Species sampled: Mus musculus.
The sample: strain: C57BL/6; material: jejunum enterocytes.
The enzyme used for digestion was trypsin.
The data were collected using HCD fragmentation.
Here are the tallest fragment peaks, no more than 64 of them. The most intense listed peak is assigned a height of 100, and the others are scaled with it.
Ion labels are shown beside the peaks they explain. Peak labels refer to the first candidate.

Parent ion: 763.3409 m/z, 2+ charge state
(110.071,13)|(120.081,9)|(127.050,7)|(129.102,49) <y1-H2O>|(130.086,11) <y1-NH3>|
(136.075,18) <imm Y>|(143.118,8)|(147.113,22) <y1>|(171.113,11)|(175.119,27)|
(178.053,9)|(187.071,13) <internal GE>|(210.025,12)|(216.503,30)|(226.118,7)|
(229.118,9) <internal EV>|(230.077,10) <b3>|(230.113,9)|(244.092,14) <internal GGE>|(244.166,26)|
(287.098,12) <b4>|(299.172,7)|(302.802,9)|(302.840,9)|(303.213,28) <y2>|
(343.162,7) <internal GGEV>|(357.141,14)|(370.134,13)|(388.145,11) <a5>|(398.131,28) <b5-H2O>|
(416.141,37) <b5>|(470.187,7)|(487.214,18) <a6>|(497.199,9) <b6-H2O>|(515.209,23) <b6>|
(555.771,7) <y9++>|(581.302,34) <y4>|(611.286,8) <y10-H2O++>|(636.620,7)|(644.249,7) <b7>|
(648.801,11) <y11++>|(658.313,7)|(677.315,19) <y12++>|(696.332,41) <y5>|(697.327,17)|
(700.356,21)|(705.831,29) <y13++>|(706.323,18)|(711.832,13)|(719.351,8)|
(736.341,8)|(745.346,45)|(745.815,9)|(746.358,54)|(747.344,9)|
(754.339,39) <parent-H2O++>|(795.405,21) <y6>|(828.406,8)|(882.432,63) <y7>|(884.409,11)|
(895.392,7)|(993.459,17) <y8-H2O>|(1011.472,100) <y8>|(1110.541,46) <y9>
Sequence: N(deam)GGGEVESVDYDRK (prob. 99%)
Molecular formula: C62H96N18O27 | Precursor error: -1.3 ppm | Intensity explained: 62% | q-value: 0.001 | Protein match: N-myc-interactor (Nmi, O35309) | Position in protein: 187-200 | Order not fixed by the main ion series: Y11-D12